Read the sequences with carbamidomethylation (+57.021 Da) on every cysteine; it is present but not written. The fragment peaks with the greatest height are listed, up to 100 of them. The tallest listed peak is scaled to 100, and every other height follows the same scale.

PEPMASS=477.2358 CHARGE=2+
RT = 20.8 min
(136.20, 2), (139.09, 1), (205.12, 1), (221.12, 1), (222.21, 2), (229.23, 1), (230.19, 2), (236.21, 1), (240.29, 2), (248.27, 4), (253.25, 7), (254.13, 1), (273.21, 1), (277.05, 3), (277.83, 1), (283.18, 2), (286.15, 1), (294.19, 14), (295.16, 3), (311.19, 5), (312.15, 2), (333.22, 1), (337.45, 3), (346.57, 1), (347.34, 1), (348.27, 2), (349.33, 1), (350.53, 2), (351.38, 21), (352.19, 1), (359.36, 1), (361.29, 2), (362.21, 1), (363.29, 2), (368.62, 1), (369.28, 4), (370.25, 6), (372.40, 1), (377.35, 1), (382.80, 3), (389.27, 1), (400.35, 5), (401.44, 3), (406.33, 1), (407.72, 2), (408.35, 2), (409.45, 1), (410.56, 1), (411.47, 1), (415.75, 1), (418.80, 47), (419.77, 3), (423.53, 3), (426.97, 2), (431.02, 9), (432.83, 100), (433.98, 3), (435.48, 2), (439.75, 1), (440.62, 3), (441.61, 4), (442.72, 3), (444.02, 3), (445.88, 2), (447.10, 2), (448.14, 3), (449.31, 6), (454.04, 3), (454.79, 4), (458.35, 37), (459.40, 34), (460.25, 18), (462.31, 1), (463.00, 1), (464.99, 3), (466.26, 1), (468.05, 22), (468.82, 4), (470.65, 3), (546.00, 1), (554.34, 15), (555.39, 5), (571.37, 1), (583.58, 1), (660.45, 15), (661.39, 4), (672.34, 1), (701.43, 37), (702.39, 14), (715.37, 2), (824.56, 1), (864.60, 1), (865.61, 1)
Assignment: RHPYFYA 0.80; alternatively other 0.20
Fragment matches:
y(2)	253.25
b(2)	294.19
b(5)++	351.38
y(3)	400.35
b(6)++	432.83
precursor-H2O++	468.05
b(4)	554.34
b(4) iso1	555.39
y(5)	660.45
y(5) iso1	661.39
b(5)	701.43
b(5) iso1	702.39

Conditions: The sample comes from Staphylococcus aureus. Sample details: genotype: wild type; treatment: albumin bait; extract: albumin pull-down. The proteins were cleaved with trypsin. Measured on LTQ Orbitrap Elite (CID). Fragment masses are of low resolution, good to about 0.5 m/z.